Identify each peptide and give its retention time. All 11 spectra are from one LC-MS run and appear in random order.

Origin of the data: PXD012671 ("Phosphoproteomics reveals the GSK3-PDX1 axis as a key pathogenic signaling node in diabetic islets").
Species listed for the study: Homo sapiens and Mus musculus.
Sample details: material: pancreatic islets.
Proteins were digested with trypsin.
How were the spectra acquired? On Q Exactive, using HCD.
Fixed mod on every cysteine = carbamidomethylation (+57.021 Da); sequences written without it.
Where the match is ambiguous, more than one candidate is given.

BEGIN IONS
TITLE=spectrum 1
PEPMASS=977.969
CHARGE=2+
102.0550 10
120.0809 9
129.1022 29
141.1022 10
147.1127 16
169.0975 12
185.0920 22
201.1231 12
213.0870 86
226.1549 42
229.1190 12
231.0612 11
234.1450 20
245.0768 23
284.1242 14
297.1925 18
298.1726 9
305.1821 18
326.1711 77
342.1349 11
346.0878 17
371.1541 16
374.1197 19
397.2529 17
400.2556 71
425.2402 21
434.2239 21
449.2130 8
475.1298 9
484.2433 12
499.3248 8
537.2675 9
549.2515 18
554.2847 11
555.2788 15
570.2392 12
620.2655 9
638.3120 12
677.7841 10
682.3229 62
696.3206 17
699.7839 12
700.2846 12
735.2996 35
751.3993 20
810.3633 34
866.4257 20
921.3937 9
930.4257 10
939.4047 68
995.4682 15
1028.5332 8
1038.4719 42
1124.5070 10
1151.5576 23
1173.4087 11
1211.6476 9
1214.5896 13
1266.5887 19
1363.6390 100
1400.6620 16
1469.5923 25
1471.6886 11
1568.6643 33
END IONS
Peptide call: SPGELAWDAAEEAEVPGVK
Probability: 0.90
Peak identities:
y(4)	400.2556
y(1)-18	129.1022
b(2)	185.0920
y(1)	147.1127
y(13)	1400.6620
b(4)	371.1541
b(6)	555.2788
y(12)	1214.5896
b(5)	484.2433
y(14)	1471.6886
imm(E)	102.0550
b(6)-18	537.2675
y(5)	499.3248
y(10)	1028.5332
Another precursor seems to contribute: APKPEDIDEEDDDVPDLVENFDEASK, 3+, precursor 977.77. Ions: b(2) 169.0975, y(2) 234.1450, b(3) 297.1925, y(3) 305.1821, y(4) 434.2239, y(5) 549.2515, b(6) 638.3120, y(6) 696.3206, b(7) 751.3993, y(7) 810.3633, b(8) 866.4257, y(8) 939.4047, b(9) 995.4682, y(9) 1038.4719, b(10) 1124.5070, y(10) 1151.5576, y(11) 1266.5887, y(12) 1363.6390, b(13) 1469.5923, b(14) 1568.6643
Retention time: 90.8 min

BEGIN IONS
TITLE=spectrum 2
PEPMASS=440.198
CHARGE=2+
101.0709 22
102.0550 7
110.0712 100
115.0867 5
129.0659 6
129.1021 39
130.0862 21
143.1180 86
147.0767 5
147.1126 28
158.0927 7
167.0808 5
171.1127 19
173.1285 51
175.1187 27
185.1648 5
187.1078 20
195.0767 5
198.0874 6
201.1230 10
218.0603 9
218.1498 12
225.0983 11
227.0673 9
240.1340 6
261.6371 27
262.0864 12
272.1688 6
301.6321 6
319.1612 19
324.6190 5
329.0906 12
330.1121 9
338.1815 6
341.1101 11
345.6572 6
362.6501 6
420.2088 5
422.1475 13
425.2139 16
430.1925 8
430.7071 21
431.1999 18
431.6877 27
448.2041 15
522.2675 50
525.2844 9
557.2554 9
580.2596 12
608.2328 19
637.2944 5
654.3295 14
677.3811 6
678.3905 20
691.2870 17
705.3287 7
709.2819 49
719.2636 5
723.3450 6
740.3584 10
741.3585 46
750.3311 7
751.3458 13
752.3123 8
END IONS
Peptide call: GLTCEGDK
Probability: 0.98
Peak identities:
a(2)	143.1180
y(6)	709.2819
y(1)-18	129.1021
y(1)	147.1126
precursor-17(2+)	431.6877
y(1)-17	130.0862
y(5)	608.2328
y(3)	319.1612
b(2)	171.1127
y(4)	448.2041
y(4)-18	430.1925
imm(E)	102.0550
Retention time: 14.3 min

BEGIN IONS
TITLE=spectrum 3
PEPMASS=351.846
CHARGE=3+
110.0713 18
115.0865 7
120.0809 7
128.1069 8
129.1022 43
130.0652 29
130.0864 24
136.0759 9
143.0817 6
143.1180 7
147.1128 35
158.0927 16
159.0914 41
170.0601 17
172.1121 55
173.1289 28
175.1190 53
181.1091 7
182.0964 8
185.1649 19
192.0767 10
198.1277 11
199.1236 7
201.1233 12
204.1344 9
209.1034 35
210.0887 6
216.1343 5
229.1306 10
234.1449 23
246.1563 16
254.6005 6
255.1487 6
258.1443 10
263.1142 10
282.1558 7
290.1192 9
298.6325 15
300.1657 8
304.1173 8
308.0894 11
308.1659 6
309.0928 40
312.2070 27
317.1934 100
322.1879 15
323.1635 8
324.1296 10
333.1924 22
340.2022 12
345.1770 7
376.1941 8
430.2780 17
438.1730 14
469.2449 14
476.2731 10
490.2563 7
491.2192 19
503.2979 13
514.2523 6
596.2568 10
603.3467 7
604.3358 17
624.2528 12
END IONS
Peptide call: AHDNWLAAR
Probability: 0.99
Peak identities:
y(3)	317.1934
y(1)	175.1190
imm(W)	159.0914
b(2)	209.1034
imm(H)	110.0713
y(4)	430.2780
y(2)	246.1563
y(1)-17	158.0927
b(4)	438.1730
b(5)	624.2528
y(2)-17	229.1306
b(3)	324.1296
a(5)	596.2568
b(5)-17(2+)	304.1173
y(3)-17	300.1657
a(2)	181.1091
Retention time: 39.6 min

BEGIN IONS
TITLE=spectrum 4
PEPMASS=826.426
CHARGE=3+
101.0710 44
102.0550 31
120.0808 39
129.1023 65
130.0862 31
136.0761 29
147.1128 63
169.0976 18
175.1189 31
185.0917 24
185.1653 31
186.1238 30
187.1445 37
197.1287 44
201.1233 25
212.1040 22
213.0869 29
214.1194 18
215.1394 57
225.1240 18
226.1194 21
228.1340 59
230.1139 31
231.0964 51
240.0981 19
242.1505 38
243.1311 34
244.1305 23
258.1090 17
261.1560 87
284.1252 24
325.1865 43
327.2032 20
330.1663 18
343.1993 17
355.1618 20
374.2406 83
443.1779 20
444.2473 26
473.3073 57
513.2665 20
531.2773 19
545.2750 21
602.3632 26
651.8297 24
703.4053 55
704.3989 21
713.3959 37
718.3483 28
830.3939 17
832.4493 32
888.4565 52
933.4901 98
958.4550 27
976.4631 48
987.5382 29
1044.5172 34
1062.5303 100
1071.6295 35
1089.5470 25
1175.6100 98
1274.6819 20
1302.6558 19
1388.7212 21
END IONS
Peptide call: LTQTSSTEQLNVLETETEVLNK
Probability: 0.99
Peak identities:
y(9)	1062.5303
y(10)	1175.6100
y(8)	933.4901
y(2)	261.1560
y(3)	374.2406
y(1)-18	129.1023
y(1)	147.1128
int. LN	228.1340
b(2)	215.1394
y(4)	473.3073
y(6)	703.4053
int. TE	231.0964
b(9)	976.4631
imm(Q)	101.0710
b(2)-18	197.1287
b(3)-18	325.1865
int. QL	242.1505
a(2)	187.1445
y(9)-18	1044.5172
y(7)	832.4493
imm(E)	102.0550
y(1)-17	130.0862
int. TQ	230.1139
int. NV-28	186.1238
int. TE-18	213.0869
b(9)-18	958.4550
b(4)	444.2473
b(10)	1089.5470
y(2)-17	244.1305
int. TQ-18	212.1040
y(12)	1388.7212
b(5)-18	513.2665
y(11)	1274.6819
int. LNV	327.2032
b(12)	1302.6558
b(5)	531.2773
int. EQ-18	240.0981
int. NV	214.1194
int. TEV	330.1663
b(3)	343.1993
int. EQ	258.1090
b(8)-18	830.3939
Retention time: 94.7 min

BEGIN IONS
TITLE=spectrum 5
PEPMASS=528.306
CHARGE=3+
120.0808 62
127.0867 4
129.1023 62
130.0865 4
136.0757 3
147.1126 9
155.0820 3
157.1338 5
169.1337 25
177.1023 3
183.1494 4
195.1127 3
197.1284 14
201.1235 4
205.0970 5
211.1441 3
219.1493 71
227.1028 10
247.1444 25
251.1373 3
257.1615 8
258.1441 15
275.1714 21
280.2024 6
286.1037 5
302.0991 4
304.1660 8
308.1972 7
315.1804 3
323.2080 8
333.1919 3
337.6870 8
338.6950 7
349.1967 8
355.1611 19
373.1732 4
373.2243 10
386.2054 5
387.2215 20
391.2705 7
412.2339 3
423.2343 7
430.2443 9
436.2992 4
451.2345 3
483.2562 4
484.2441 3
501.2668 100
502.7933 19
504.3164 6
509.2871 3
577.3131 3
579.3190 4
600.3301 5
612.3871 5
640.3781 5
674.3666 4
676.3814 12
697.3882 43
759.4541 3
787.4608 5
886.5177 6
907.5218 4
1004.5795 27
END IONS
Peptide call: VFGFKPPIPVPEQK
Probability: 0.99
Peak identities:
y(4)	501.2668
a(2)	219.1493
imm(F)	120.0808
y(1)-18	129.1023
y(6)	697.3882
y(9)	1004.5795
int. PV-28	169.1337
b(2)	247.1444
y(2)	275.1714
b(7)(2+)	387.2215
y(9)(2+)	502.7933
int. PEQ	355.1611
y(2)-17	258.1441
int. PV	197.1284
b(6)	676.3814
int. FKP	373.2243
int. PE	227.1028
int. GFKP	430.2443
y(1)	147.1126
int. KPP	323.2080
y(6)(2+)	349.1967
y(2)-18	257.1615
b(3)	304.1660
b(6)(2+)	338.6950
int. PPI	308.1972
int. PPIPV	504.3164
b(8)	886.5177
y(3)-18	386.2054
int. FG	205.0970
y(11)(2+)	640.3781
y(5)	600.3301
y(4)-18	483.2562
y(8)	907.5218
y(1)-17	130.0865
int. PI-28	183.1494
b(4)	451.2345
y(4)(2+)	251.1373
int. PI	211.1441
y(4)-17	484.2441
int. GFK	333.1919
int. PP	195.1127
int. FG-28	177.1023
Retention time: 98.2 min

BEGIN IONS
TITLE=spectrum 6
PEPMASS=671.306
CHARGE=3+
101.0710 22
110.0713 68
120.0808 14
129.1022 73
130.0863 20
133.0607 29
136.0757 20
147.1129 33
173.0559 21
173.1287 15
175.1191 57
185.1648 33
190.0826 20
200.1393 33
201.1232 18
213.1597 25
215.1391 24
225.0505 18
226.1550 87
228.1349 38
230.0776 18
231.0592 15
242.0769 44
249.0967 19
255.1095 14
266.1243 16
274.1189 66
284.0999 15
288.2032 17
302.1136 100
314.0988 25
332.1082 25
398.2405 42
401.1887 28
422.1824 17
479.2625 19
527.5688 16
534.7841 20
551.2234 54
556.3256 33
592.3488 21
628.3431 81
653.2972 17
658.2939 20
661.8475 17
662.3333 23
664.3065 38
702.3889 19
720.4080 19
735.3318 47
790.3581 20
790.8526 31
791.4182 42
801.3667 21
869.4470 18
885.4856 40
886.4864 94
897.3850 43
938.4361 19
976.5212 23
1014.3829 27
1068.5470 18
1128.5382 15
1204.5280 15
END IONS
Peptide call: DWIQHQNTSTHIESCR
Probability: 0.99
Peak identities:
b(2)	302.1136
imm(H)	110.0713
a(2)	274.1189
y(1)	175.1191
y(4)	551.2234
y(12)(2+)	735.3318
y(5)	664.3065
y(13)-17(2+)	790.8526
y(6)(2+)	401.1887
imm(Q)	101.0710
y(6)	801.3667
b(6)-18	790.3581
y(11)-17(2+)	658.2939
y(3)	422.1824
y(10)	1204.5280
b(2)-18	284.0999
Retention time: 40.8 min

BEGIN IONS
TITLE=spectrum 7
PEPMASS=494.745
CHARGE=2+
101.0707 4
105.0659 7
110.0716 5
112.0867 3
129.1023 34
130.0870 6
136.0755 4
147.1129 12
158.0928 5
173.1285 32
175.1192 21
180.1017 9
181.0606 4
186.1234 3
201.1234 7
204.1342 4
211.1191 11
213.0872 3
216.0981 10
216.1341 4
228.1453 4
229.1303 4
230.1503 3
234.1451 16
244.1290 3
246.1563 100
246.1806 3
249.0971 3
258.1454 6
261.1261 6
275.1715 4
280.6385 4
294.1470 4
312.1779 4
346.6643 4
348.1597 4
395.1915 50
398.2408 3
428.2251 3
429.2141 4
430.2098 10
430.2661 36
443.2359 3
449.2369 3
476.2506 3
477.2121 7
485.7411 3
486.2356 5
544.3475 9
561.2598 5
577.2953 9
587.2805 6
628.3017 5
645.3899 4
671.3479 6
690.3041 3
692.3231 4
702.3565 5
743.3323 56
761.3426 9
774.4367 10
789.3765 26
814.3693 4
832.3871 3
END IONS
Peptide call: ARAEAEDAR
Probability: 0.99
Peak identities:
y(2)	246.1563
b(7)	743.3323
y(1)	175.1192
b(2)-17	211.1191
y(7)	761.3426
y(5)	561.2598
y(1)-17	158.0928
b(6)	628.3017
precursor-17(2+)	486.2356
y(2)-17	229.1303
b(8)	814.3693
b(2)	228.1453
b(4)	428.2251
precursor-18(2+)	485.7411
y(6)	690.3041
imm(R-17)	112.0867
Retention time: 7.0 min

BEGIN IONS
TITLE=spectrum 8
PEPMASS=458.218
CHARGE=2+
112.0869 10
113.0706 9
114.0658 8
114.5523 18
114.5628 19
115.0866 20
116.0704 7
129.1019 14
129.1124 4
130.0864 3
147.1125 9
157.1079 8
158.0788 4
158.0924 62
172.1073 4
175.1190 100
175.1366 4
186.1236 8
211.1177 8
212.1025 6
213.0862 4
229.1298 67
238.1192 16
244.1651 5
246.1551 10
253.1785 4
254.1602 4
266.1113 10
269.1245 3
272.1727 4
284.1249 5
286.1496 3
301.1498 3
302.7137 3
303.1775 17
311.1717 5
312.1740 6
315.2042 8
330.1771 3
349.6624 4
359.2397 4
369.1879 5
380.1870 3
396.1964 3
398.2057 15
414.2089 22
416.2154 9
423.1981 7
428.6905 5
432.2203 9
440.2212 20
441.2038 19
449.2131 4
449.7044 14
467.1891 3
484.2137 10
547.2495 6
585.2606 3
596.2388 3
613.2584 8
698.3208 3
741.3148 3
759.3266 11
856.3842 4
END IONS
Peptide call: RPDDEQR
Probability: 0.99
Peak identities:
y(1)	175.1190
y(1)-17	158.0924
y(3)-18	414.2089
y(2)	303.1775
precursor-17(2+)	449.7044
y(6)	759.3266
b(4)	484.2137
imm(R-17)	112.0869
y(3)	432.2203
b(5)	613.2584
y(1)-18	157.1079
y(4)	547.2495
b(3)	369.1879
a(1)	129.1124
b(2)	254.1602
precursor-18(2+)	449.2131
int. PD	213.0862
b(6)	741.3148
b(4)-17	467.1891
y(2)-17	286.1496
a(5)	585.2606
Retention time: 1.7 min

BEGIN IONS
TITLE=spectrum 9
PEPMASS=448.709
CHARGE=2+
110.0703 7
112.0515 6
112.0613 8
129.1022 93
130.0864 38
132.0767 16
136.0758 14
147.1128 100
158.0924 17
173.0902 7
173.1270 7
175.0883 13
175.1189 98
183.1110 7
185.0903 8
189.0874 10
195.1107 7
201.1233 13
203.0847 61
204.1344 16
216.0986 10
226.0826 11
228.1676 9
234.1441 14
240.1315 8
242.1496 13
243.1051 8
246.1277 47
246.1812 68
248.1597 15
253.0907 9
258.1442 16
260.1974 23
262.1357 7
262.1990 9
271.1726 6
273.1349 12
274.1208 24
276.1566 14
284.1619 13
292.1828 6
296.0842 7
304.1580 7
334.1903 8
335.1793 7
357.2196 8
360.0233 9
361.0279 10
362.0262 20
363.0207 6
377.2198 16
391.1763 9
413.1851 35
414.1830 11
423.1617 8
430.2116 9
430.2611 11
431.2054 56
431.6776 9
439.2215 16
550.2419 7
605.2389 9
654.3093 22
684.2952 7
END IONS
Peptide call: NQSQYEK
Probability: 0.90
Peak identities:
y(1)	147.1128
y(1)-18	129.1022
y(1)-17	130.0864
y(5)	654.3093
y(2)-18	258.1442
y(3)	439.2215
imm(Y)	136.0758
y(2)	276.1566
b(2)-17	226.0826
b(2)	243.1051
y(4)-17	550.2419
Retention time: 8.2 min

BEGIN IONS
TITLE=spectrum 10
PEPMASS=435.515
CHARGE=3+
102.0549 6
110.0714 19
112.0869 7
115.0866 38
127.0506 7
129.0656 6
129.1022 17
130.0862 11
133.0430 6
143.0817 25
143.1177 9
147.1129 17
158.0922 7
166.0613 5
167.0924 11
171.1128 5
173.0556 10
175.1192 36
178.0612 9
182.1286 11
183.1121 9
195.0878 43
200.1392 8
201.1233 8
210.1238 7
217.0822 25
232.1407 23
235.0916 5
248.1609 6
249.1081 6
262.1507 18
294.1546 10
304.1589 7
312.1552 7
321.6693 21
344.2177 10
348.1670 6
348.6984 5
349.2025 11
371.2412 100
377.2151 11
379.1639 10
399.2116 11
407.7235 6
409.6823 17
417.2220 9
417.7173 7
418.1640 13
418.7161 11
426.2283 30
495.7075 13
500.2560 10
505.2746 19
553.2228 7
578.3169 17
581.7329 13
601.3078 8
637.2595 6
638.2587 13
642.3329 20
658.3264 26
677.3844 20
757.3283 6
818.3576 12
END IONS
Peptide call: AAGDGDCGTTHSR
Probability: 0.99
Peak identities:
a(2)	115.0866
y(1)	175.1192
y(6)	658.3264
b(2)	143.0817
imm(H)	110.0714
y(2)	262.1507
y(7)(2+)	409.6823
y(9)(2+)	495.7075
y(11)(2+)	581.7329
y(7)	818.3576
y(3)	399.2116
y(4)	500.2560
y(5)	601.3078
y(10)(2+)	553.2228
imm(R-17)	112.0869
y(1)-17	158.0922
imm(C(cam))	133.0430
Retention time: 6.2 min

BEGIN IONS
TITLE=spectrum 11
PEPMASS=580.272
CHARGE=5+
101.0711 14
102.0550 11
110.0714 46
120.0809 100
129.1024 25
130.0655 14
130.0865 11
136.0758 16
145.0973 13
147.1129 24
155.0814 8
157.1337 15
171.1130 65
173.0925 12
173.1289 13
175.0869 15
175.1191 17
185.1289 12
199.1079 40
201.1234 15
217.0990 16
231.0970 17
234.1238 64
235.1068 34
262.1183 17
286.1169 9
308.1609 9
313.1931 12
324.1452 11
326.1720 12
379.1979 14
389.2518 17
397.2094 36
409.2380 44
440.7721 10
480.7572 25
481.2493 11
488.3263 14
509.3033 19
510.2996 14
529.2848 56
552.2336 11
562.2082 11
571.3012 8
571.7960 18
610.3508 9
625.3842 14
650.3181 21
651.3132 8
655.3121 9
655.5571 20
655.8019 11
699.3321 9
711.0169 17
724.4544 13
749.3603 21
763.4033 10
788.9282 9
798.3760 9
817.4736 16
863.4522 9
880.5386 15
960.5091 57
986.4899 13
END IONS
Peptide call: NFQDFDCQEHDIETTHGVVHVTIR
Probability: 0.99
Peak identities:
imm(F)	120.0809
a(2)	234.1238
imm(H)	110.0714
y(19)(3+)	749.3603
y(9)(2+)	509.3033
y(1)	175.1191
y(3)	389.2518
y(18)(3+)	711.0169
b(2)	262.1183
y(8)	880.5386
imm(Q)	101.0711
y(5)	625.3842
y(4)	488.3263
y(6)	724.4544
y(5)(2+)	313.1931
imm(E)	102.0550
y(8)(2+)	440.7721
y(11)(2+)	610.3508
y(20)(3+)	798.3760
y(14)(2+)	788.9282
Retention time: 73.7 min